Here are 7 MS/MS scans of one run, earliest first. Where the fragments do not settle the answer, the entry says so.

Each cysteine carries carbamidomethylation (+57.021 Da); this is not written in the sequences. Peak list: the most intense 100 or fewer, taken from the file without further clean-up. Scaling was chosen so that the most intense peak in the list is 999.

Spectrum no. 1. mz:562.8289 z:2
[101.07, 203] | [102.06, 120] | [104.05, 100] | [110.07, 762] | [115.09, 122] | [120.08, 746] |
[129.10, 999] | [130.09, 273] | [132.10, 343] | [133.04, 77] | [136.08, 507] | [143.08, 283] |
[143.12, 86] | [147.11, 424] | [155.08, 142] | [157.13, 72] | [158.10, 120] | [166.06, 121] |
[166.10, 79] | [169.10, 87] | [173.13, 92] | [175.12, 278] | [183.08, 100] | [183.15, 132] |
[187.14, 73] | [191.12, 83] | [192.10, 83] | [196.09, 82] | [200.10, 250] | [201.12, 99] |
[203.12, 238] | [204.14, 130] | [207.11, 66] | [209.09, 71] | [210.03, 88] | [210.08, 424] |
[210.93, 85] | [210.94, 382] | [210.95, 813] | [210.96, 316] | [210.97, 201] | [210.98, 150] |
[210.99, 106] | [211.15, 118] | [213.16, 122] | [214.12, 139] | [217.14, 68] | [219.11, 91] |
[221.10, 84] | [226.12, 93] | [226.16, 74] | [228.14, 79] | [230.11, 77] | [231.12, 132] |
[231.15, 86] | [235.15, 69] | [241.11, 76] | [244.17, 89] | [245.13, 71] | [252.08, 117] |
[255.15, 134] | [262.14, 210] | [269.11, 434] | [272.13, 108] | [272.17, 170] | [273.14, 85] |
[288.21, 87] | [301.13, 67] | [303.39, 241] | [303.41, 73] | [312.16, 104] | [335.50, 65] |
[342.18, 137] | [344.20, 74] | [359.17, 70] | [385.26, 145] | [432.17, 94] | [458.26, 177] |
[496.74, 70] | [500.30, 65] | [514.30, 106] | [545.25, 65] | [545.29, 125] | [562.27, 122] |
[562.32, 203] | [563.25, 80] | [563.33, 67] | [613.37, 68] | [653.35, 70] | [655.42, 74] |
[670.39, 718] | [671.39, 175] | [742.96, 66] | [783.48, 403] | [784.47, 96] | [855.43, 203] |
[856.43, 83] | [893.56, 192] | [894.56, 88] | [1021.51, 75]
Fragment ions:
y(6): 670.39
y(7): 783.48
b(2): 143.08
y(1): 175.12
Q immonium: 101.07
y(6) isotope: 671.39
y(2): 272.17
y(3): 385.26
b(3): 214.12
b(4): 342.18
y(2)-NH3: 255.15
a(2): 115.09
E immonium: 102.06
y(4): 514.30
y(7) isotope: 784.47
y(5): 613.37
Putative IDs:
1. AAAQIGVEIPR - 99%
Precursor error: +7.4 ppm | Intensity explained: 19% | Observed mass: 1123.643 Da

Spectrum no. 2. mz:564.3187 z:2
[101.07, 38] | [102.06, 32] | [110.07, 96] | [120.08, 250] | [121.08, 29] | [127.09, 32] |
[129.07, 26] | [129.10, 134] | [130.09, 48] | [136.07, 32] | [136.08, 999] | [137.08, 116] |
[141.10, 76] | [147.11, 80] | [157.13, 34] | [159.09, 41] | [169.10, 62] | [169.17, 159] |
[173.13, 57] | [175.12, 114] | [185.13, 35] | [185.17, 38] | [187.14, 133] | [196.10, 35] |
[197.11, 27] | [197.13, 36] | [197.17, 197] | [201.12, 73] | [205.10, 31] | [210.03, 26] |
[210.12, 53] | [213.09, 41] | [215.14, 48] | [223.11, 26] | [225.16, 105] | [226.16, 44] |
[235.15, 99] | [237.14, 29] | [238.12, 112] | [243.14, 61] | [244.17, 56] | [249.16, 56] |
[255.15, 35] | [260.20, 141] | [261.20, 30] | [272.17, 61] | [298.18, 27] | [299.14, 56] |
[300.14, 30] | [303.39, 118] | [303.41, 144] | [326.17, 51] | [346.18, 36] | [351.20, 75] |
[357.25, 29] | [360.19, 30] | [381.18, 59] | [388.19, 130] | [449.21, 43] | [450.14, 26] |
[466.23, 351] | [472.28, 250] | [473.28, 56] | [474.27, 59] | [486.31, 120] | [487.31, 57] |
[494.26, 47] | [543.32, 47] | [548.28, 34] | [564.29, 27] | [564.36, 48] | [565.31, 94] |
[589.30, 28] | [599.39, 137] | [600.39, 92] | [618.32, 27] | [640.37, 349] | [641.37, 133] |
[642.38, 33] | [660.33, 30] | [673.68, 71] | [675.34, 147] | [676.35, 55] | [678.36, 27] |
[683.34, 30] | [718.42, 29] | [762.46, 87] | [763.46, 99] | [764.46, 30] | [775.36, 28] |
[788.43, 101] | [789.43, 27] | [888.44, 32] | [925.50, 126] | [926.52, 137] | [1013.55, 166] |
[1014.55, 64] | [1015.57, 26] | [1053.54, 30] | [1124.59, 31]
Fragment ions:
Y immonium: 136.08
y(5): 599.39
y(4): 486.31
Y immonium isotope: 137.08
y(1): 175.12
y(6) isotope: 763.46
y(4)-NH3 2+: 235.15
y(5) isotope: 600.39
y(6): 762.46
b(2): 201.12
y(2): 272.17
a(2): 173.13
y(4) isotope: 487.31
b(3)-H2O: 346.18
y(2)-NH3: 255.15
y(6) 2nd isotope: 764.46
Putative IDs:
1. ISYYLTLPR isolated at M+2 - 80%
Observed mass: 1126.623 Da (M+2 peak)

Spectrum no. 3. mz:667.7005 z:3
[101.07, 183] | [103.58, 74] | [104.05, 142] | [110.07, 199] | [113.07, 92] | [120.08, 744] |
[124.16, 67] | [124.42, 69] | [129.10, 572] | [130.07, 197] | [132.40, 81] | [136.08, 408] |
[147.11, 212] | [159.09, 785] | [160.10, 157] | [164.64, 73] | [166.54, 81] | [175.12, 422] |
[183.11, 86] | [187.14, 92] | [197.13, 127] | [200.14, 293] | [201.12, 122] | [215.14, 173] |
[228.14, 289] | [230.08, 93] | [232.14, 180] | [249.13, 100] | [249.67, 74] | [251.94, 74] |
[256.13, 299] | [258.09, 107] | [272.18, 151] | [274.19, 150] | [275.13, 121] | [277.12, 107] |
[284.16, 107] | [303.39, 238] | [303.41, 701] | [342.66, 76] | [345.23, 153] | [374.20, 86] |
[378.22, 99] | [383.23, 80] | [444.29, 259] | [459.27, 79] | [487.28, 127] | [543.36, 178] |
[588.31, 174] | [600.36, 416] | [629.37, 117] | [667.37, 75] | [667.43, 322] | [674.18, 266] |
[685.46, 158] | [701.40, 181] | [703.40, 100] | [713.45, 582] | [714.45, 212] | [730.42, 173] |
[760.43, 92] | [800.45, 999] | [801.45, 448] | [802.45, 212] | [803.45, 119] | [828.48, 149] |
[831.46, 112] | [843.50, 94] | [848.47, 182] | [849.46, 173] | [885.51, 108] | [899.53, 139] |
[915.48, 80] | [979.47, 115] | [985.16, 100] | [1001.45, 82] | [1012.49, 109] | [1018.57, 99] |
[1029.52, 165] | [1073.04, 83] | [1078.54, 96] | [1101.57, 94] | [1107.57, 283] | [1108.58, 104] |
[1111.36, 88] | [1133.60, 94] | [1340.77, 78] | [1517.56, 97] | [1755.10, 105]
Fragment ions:
y(7): 800.45
W immonium: 159.09
b(6): 713.45
y(7) isotope: 801.45
y(1): 175.12
b(5): 600.36
y(4): 444.29
y(7) 2nd isotope: 802.45
b(6) isotope: 714.45
H immonium: 110.07
y(2): 232.14
y(5): 543.36
y(9): 1029.52
a(6): 685.46
W immonium isotope: 160.10
y(3): 345.23
b(7): 899.53
b(4): 487.28
b(2): 275.13
y(7) 3rd isotope: 803.45
y(9)-NH3: 1012.49
y(6): 703.40
b(3): 374.20
y(8): 915.48
Putative IDs:
1. HHVLLLWANDPCVVIGR isolated at M+2 - 99%
Intensity explained: 38% | Observed mass: 2000.080 Da (M+2 peak)

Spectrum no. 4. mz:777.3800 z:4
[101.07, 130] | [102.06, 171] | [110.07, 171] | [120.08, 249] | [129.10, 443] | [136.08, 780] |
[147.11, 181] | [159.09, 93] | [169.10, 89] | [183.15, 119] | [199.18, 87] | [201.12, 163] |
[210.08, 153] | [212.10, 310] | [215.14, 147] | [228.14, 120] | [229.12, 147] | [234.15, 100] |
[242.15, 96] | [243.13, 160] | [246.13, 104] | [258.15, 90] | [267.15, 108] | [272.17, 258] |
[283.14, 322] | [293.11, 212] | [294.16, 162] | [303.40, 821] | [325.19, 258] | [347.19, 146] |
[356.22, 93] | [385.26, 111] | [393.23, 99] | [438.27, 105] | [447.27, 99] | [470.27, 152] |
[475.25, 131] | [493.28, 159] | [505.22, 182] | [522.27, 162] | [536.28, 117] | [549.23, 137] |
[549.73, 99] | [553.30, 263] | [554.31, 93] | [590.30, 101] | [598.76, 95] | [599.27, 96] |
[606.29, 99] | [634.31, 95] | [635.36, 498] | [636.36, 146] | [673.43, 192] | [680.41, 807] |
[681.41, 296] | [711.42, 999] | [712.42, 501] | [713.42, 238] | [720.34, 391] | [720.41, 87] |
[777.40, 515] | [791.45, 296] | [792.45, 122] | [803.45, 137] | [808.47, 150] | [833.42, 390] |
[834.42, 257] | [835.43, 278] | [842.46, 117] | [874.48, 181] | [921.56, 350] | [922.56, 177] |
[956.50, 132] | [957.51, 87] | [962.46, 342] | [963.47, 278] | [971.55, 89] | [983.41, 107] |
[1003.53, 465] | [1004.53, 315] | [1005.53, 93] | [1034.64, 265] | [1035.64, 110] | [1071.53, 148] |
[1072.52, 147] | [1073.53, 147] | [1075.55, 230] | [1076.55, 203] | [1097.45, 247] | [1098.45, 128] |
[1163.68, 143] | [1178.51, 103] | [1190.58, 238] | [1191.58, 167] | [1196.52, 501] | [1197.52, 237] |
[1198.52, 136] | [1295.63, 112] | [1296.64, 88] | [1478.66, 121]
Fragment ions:
Y immonium: 136.08
b(10): 1196.52
y(1)-H2O: 129.10
y(6): 720.34
y(7): 833.42
y(8): 962.46
PNA internal: 283.14
y(8) isotope: 963.47
PLNLD internal: 553.30
PLN internal: 325.19
y(7) isotope: 834.42
b(9): 1097.45
y(10): 1190.58
b(10) isotope: 1197.52
y(9): 1075.55
y(9) isotope: 1076.55
b(4): 505.22
y(1): 147.11
H immonium: 110.07
a(1): 102.06
y(10) isotope: 1191.58
PNAPL internal: 493.28
y(3): 347.19
b(9) 2+: 549.23
b(10) 2nd isotope: 1198.52
y(4): 475.25
Q immonium: 101.07
b(9) isotope: 1098.45
b(13): 1478.66
b(8): 983.41
PLNL internal: 438.27
b(10)-H2O: 1178.51
b(9) 2+ isotope: 549.73
y(5): 606.29
b(10) 2+ isotope: 599.27
b(10) 2+: 598.76
PLNLD internal isotope: 554.31
y(2)-H2O: 258.15
Putative IDs:
1. ETHHPSMYNVPNAPLNLDIELNMQAEK isolated at M+1 - 95%
Intensity explained: 38% | Observed mass: 3105.491 Da (M+1 peak)

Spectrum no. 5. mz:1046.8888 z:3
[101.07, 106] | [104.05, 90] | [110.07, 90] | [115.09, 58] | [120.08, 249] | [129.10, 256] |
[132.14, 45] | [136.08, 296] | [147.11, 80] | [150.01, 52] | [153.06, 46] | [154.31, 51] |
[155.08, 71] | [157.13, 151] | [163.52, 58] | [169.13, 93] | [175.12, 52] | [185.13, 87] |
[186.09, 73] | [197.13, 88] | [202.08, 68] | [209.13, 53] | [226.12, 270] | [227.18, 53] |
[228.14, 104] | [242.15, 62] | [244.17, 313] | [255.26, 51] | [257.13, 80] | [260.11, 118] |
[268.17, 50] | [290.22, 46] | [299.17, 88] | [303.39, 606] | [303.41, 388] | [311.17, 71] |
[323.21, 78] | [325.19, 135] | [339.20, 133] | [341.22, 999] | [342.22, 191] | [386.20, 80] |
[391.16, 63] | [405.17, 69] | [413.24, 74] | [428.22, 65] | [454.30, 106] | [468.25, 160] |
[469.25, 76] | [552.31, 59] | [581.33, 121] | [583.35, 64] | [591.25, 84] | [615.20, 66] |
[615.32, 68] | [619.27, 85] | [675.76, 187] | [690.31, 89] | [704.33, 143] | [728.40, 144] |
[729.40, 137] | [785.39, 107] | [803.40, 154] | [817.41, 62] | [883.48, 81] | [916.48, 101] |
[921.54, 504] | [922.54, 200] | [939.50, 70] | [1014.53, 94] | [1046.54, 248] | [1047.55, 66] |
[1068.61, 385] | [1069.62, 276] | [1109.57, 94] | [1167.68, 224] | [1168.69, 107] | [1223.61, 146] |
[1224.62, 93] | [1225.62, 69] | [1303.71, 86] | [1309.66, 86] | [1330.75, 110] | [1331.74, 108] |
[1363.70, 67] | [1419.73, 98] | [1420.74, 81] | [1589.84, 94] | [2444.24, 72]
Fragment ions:
y(3): 341.22
y(8): 921.54
y(9): 1068.61
y(2): 244.17
Y immonium: 136.08
y(9) isotope: 1069.62
PQ internal: 226.12
y(1)-H2O: 129.10
F immonium: 120.08
y(10): 1167.68
y(8) isotope: 922.54
y(3) isotope: 342.22
PQIE internal: 468.25
a(2): 157.13
b(11): 1223.61
PVQ internal: 325.19
PQI internal: 339.20
PQIEI internal: 581.33
GAM internal: 260.11
y(11): 1330.75
y(11) isotope: 1331.74
y(10) isotope: 1168.69
Q immonium: 101.07
y(4): 454.30
LN internal: 228.14
b(13): 1419.73
y(18) 2+: 1014.53
b(10): 1109.57
y(14): 1589.84
b(11) isotope: 1224.62
PV-CO internal: 169.13
M immonium: 104.05
b(3): 299.17
PV internal: 197.13
b(2): 185.13
b(13) isotope: 1420.74
QGA internal: 257.13
b(4): 386.20
y(1): 147.11
y(3)-H2O: 323.21
PQIE internal isotope: 469.25
QG internal: 186.09
VNP internal: 311.17
b(11) 2nd isotope: 1225.62
NS internal: 202.08
y(5): 583.35
QI internal: 242.15
Putative IDs:
1. ALNSFEGYKVNPVQGAMYVFPQIEIPPK isolated at M+2 - 95%
Intensity explained: 64% | Observed mass: 3137.645 Da (M+2 peak)

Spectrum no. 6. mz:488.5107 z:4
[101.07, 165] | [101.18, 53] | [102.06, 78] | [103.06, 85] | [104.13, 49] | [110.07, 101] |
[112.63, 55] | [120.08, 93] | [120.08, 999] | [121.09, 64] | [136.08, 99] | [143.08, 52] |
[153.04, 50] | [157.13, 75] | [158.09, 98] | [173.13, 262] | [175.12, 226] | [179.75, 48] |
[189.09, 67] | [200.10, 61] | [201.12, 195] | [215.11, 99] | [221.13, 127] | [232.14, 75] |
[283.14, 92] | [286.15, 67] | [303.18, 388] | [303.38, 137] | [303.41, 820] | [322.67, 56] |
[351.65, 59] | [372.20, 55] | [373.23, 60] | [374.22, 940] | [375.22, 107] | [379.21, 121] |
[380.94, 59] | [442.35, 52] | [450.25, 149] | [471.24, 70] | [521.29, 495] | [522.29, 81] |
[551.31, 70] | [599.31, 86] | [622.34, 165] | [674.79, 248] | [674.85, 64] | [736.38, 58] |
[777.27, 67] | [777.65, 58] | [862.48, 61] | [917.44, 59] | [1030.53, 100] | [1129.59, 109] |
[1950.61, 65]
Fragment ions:
F immonium: 120.08
y(4): 374.22
y(5): 521.29
y(3): 303.18
a(2): 173.13
y(1): 175.12
b(2): 201.12
Q immonium: 101.07
y(6): 622.34
b(10): 1129.59
y(4) isotope: 375.22
H immonium: 110.07
b(9): 1030.53
y(2)-NH3: 215.11
Y immonium: 136.08
y(1)-NH3: 158.09
b(6)-H2O: 599.31
y(5) isotope: 522.29
E immonium: 102.06
y(2): 232.14
HYVA internal: 471.24
y(3)-NH3: 286.15
F immonium isotope: 121.09
AQ internal: 200.10
AA internal: 143.08
Putative IDs:
1. LSSESLLHYVAQTFAAGR isolated at M+1 - 99%
Intensity explained: 62% | Observed mass: 1950.014 Da (M+1 peak)

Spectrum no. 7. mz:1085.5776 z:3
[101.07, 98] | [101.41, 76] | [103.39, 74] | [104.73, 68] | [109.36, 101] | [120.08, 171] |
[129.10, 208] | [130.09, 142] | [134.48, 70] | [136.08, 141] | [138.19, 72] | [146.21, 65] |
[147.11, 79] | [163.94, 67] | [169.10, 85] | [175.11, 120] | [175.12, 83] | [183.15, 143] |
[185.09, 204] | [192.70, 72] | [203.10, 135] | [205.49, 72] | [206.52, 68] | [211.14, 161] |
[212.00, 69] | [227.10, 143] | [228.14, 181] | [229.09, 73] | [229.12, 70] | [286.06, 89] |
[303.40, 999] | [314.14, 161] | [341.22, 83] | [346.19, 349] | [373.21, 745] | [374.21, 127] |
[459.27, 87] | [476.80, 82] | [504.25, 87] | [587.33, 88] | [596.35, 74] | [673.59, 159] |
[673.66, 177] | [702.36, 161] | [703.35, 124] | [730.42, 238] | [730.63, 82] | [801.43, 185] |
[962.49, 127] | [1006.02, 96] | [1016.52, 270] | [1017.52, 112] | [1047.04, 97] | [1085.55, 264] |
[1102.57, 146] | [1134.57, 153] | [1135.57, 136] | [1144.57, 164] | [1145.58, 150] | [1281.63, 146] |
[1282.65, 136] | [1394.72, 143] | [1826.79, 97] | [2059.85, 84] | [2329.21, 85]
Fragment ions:
y(3): 346.19
y(9): 1016.52
b(6): 730.42
y(7): 801.43
b(2): 228.14
F immonium: 120.08
y(10): 1144.57
y(6): 702.36
PSE internal: 314.14
y(10) isotope: 1145.58
y(9) isotope: 1017.52
Q immonium: 101.07
y(19)-NH3 2+: 1047.04
y(18) 2+: 1006.02
y(5): 587.33
y(4): 459.27
NLFE internal: 504.25
b(3): 341.22
Putative IDs:
1. INLFEILGDQVPSEVINNLQSQVDQIGRN isolated at M+2 - 90%
Intensity explained: 29% | Observed mass: 3253.711 Da (M+2 peak)

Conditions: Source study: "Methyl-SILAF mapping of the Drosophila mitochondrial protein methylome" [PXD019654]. The sample was sourced from Drosophila melanogaster. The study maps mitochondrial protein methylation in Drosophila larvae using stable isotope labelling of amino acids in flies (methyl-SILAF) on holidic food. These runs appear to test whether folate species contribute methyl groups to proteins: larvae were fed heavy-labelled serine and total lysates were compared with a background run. The proteins had been digested by trypsin. Fragment ions were generated by HCD.